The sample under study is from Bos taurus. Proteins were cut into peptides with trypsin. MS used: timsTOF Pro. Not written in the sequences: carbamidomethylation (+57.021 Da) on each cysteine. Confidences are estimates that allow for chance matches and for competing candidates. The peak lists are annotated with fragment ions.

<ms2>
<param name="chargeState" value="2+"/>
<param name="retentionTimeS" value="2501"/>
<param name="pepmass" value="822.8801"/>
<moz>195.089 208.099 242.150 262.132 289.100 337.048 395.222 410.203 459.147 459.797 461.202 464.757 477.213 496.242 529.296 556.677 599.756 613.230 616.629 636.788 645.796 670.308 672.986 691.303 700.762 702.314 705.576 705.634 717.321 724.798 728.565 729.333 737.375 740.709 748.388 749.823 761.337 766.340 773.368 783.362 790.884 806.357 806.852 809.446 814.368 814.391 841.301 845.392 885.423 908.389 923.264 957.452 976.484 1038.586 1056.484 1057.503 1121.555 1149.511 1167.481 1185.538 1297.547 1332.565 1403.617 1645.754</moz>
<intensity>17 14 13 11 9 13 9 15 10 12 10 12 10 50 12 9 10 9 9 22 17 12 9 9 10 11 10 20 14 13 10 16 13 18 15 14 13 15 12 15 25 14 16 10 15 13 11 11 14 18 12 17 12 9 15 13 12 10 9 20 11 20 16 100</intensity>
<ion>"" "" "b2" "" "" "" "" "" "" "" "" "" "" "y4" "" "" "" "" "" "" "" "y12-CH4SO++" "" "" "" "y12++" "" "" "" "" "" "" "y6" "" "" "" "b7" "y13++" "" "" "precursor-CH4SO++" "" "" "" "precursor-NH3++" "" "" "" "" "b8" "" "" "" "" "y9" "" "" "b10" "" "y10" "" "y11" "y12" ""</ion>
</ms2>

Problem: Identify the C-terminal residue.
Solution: Lysine, written K.

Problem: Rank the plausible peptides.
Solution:
#1 IQAM[Oxidation]ETAM[Oxidation]QLSFDK: 99%

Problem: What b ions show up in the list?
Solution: b2, b7, b8 and b10.

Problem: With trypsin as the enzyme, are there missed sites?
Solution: No, none.

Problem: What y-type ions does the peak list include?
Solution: y4, y6, y9, y10, y11, y12 and y13.

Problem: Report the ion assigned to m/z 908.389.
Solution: The ion b8 gives the peak at m/z 908.389; it corresponds to the first 8 residues (IQAMETAM), charge 1+.